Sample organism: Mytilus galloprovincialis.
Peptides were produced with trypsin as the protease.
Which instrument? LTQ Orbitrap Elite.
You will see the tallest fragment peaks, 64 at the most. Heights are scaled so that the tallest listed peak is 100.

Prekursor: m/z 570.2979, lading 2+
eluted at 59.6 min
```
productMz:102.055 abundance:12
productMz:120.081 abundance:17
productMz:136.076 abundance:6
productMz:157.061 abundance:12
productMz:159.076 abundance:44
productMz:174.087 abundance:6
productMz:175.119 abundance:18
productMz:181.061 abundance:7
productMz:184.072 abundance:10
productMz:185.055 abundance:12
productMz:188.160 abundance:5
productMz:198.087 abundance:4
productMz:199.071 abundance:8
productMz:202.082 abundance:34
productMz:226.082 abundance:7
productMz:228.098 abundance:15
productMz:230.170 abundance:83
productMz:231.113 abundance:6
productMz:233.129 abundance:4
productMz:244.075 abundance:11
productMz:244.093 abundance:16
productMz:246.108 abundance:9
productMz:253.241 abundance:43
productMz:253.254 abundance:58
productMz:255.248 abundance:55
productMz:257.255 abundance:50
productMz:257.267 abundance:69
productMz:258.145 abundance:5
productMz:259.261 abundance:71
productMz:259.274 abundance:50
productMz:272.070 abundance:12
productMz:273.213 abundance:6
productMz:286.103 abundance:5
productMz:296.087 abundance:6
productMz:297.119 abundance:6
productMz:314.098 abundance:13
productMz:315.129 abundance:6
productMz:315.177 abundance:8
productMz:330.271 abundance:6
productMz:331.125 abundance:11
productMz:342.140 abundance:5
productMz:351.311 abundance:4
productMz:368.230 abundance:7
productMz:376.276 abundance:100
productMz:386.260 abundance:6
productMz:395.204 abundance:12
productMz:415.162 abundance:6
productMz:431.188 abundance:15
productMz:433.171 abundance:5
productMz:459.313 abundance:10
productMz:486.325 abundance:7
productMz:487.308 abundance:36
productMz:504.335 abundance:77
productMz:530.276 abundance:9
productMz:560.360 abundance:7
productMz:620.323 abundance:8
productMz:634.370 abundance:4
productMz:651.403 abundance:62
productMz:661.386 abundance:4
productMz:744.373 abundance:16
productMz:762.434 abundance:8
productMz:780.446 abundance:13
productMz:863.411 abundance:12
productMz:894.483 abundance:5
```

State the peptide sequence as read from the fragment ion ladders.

With m/z 570.2979 and charge 2+, the precursor has a neutral mass of 1138.581 Da.

y series | from C-terminus | start H2O + H+ (19.018):
y1 376.276: +357.258 = K(+229.16)
y2 504.335: +128.059 = Q
y3 651.403: +147.068 = F
y4 780.446: +129.043 = E
y5 894.483: +114.037 = N
Gap between the last y ion and the whole peptide (MH+): 245.11 = a gap of unknown composition

b ions: N-terminus first, starting mass one proton (1.007):
b2 159.076: +158.069 = perhaps A + S, or G + T (order unknown)
b3 246.108: +87.032 = S

These steps get as far as [158.069]SNEFQK[+229.1629], leaving the gaps open.

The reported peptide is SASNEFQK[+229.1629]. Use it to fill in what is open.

Gap 158.069 -> SA (158.069)
Calculated mass 1138.582 Da; observed 1138.581 Da.

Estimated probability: 0.99
Fragment annotation: 376.276 y1; 230.170 intact tag; 504.335 y2; 651.403 y3; 159.076 b2; 487.308 y2-17; 120.081 immonium F; 228.098 b3-18; 780.446 y4; 102.055 immonium E; 331.125 int(SNE); 246.108 b3; 762.434 y4-18; 486.325 y2-18; 342.140 b4-18; 894.483 y5; 634.370 y3-17